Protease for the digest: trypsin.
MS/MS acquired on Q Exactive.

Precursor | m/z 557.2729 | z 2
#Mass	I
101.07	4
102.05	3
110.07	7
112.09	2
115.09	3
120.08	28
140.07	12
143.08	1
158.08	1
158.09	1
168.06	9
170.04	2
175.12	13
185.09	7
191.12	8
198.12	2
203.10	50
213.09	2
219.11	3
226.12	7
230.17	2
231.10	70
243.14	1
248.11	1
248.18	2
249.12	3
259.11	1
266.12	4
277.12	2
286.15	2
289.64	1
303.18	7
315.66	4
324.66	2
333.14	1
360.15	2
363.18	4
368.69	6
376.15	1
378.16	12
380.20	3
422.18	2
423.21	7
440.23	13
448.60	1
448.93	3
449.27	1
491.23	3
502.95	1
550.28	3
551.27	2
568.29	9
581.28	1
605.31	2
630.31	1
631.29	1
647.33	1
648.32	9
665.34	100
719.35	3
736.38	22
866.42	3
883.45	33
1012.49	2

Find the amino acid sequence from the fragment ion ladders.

The neutral mass calculated from the precursor m/z 557.2729 and charge 2+ is 1112.531 Da.

y ladder (C-terminus first), start = water + proton (19.018):
y1 175.12: +156.10 = R
y2 303.18: +128.06 = Q
y3 440.23: +137.05 = H
y4 568.29: +128.06 = Q
y5 665.34: +97.05 = P
y6 736.38: +71.04 = A
y7 883.45: +147.07 = F
y8 1012.49: +129.04 = E
From the last y ion to the whole peptide (MH+): 101.05 = T

Here is the b series, read from the N-terminus and starting from a proton (1.007):
b2 231.10: +230.09 = maybe E + T, or M + V; order not shown
b3 378.16: +147.06 = F

Matched peptide: TEFAPQHQR. Calculated mass: 1112.536 Da.

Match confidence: 0.99
Peak assignments: Imm-Q (101.07) | Imm-E (102.05) | Imm-H (110.07) | Imm-R-NH3 (112.09) | Imm-F (120.08) | y1-NH3 (158.09) | y1 (175.12) | internal FA-CO (191.12) | internal PQ-CO (198.12) | a2 (203.10) | b2-H2O (213.09) | internal FA (219.11) | internal PQ (226.12) | b2 (231.10) | internal EF-CO (249.12) | internal EF-H2O (259.11) | internal QH (266.12) | internal EF (277.12) | y2-NH3 (286.15) | y2 (303.18) | y5-NH3^2 (324.66) | b3-H2O (360.15) | internal PQH (363.18) | y6^2 (368.69) | b3 (378.16) | y3-NH3 (423.21) | y3 (440.23) | internal PQHQ (491.23) | y4-H2O (550.28) | y4-NH3 (551.27) | y4 (568.29) | y5-NH3 (648.32) | y5 (665.34) | y6-NH3 (719.35) | y6 (736.38) | y7-NH3 (866.42) | y7 (883.45) | y8 (1012.49)